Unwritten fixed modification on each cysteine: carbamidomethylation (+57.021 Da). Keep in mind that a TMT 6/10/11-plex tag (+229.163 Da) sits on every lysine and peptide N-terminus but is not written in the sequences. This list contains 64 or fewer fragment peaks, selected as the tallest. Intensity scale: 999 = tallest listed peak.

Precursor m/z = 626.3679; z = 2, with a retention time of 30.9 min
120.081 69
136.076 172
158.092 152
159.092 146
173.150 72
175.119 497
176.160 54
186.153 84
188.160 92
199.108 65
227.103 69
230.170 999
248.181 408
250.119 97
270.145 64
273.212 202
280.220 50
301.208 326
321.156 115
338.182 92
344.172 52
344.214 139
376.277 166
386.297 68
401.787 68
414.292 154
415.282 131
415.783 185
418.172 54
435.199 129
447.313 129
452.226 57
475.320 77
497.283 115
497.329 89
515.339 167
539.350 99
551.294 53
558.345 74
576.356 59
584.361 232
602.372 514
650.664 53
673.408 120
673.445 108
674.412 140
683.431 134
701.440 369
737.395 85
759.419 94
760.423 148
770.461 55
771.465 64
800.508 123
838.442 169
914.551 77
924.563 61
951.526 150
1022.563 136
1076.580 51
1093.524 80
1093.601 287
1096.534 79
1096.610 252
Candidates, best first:
#1 ALTSVVNYR (very strong, 99%)
Chemical formula: C53[13C]4H95N14[15N]O16
Calculated monoisotopic mass: 1250.7186 Da
Mass error: +2.1 ppm
Explained intensity: 55%
Bond coverage: 8 of 8
Protein: Cullin 2 (Cul2, D4A0H4)
Protein positions: 371-379
Organism: Rattus norvegicus
Observed mass: 1250.721 Da
Residues whose order the peaks leave open: none
Explained peaks:
120.081 69 none
136.076 172 immonium Y
158.092 152 y1-NH3
159.092 146 none
173.150 72 none
175.119 497 y1
176.160 54 none
186.153 84 none
188.160 92 none
199.108 65 none
227.103 69 none
230.170 999 whole tag
248.181 408 none
250.119 97 none
270.145 64 none
273.212 202 a1
280.220 50 none
301.208 326 b1
321.156 115 y2-NH3
338.182 92 y2
344.172 52 none
344.214 139 none
376.277 166 none
386.297 68 a2
401.787 68 none
414.292 154 b2
415.282 131 none
415.783 185 none
418.172 54 none
435.199 129 y3-NH3
447.313 129 none
452.226 57 y3
475.320 77 none
497.283 115 none
497.329 89 b3-H2O
515.339 167 b3
539.350 99 none
551.294 53 y4
558.345 74 none
576.356 59 none
584.361 232 b4-H2O
602.372 514 b4
650.664 53 none
673.408 120 none
673.445 108 a5
674.412 140 none
683.431 134 b5-H2O
701.440 369 b5
737.395 85 y6
759.419 94 none
760.423 148 none
770.461 55 none
771.465 64 none
800.508 123 b6
838.442 169 y7
914.551 77 b7
924.563 61 none
951.526 150 y8
1022.563 136 none
1076.580 51 none
1093.524 80 none
1093.601 287 none
1096.534 79 none
1096.610 252 none

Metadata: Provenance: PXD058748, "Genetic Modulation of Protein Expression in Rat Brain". The sample analysed here came from Rattus norvegicus. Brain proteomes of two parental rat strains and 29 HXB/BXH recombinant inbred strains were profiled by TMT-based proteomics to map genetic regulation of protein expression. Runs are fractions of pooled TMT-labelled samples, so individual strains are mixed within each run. Sample conditions: material: whole brain. Proteolytic enzyme: trypsin. Acquisition: HCD on Orbitrap Fusion.